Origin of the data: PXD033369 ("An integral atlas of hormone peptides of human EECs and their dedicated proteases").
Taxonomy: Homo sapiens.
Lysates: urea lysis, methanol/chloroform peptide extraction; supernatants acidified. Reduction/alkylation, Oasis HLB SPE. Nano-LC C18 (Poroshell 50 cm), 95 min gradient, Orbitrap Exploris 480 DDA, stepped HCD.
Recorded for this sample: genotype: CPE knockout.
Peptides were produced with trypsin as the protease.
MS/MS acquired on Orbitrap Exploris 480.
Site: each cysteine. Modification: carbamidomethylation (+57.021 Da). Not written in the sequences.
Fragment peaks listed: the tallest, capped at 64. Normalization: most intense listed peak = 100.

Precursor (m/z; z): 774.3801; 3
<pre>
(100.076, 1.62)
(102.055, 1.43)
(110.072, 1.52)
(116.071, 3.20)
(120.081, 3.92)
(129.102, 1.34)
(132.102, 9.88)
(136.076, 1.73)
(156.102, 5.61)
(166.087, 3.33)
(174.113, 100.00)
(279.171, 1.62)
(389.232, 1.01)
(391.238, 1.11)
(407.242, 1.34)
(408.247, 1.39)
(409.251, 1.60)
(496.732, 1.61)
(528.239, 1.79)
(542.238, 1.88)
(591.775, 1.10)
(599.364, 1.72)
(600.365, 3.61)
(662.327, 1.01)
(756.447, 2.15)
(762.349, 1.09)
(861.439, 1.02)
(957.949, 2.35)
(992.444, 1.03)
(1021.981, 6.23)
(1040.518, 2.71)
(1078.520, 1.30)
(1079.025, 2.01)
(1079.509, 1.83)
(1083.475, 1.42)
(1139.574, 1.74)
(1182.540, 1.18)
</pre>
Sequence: PGHLQEGFGCVVTNRFDQLF
Match confidence: strong
Runners-up: nothing close
Modifications: only the fixed ones; Precursor error: +5.4 ppm; Intensity explained: 19%; Cleavages seen: 7 of 19; Residues whose order the peaks leave open: P1-E6, G7-C10, T13-D17
Explained peaks:
- 102.055: E immonium
- 110.072: H immonium
- 120.081: F immonium
- 166.087: y1
- 279.171: y2
- 542.238: b10++
- 591.775: b11++
- 662.327: b6
- 957.949: b17++
- 1021.981: b18++
- 1040.518: y8
- 1078.520: b19++
- 1079.025: b19++ isotope
- 1083.475: b10
- 1139.574: y9
- 1182.540: b11